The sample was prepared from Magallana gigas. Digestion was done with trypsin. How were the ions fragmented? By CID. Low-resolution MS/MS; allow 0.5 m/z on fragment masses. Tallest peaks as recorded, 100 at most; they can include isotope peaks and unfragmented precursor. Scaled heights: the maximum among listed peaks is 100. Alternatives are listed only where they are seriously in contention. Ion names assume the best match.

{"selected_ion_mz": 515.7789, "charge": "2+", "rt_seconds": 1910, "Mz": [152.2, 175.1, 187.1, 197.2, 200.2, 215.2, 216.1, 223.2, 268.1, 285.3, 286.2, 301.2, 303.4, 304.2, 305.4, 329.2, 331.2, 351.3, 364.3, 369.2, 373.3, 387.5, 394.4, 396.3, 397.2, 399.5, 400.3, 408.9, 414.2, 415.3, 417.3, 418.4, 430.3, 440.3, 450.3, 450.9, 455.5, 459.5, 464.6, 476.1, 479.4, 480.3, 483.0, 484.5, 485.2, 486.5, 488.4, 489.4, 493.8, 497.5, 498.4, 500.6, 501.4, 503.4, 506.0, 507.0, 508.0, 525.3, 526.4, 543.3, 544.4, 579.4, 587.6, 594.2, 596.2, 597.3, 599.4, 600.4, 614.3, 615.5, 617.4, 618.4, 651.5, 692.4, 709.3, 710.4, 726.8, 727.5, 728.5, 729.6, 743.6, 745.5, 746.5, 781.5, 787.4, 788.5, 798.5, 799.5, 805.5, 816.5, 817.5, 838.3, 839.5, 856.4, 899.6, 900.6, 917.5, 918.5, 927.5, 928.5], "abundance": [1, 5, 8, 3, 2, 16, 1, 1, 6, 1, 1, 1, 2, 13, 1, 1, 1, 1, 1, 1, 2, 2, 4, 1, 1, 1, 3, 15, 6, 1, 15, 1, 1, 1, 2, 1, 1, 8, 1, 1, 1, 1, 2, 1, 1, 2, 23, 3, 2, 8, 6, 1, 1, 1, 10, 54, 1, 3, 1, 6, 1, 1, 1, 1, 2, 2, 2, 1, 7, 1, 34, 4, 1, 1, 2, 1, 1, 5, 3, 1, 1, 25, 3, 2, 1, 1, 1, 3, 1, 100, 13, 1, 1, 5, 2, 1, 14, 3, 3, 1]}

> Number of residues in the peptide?
9 residues long.

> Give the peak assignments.
y1 at 175.1, y2 at 304.2, y3 at 417.3, y4 at 488.4, y5 at 617.4, y6 at 745.5, y6++ at 373.3, y7 at 816.5, y7++ at 408.9, y8 at 917.5, y8++ at 459.5, b2 at 215.2, b4 at 414.2, b5 at 543.3, b6 at 614.3, b8 at 856.4, y3-NH3 at 400.3, y7-NH3 at 799.5, b2-H2O at 197.2, b3-H2O at 268.1, b5-H2O at 525.3, a2 at 187.1, precursor-H2O++ at 507.0, b4 iso1 at 415.3, y3 iso1 at 418.4, y4 iso1 at 489.4, b5 iso1 at 544.4, y5 iso1 at 618.4, y6 iso1 at 746.5, y7 iso1 at 817.5, y8 iso1 at 918.5

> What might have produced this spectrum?
ITAQEALER (prob. 0.99)

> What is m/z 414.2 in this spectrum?
m/z 414.2 is identified as b4, representing the first 4 residues (ITAQ), charge 1+.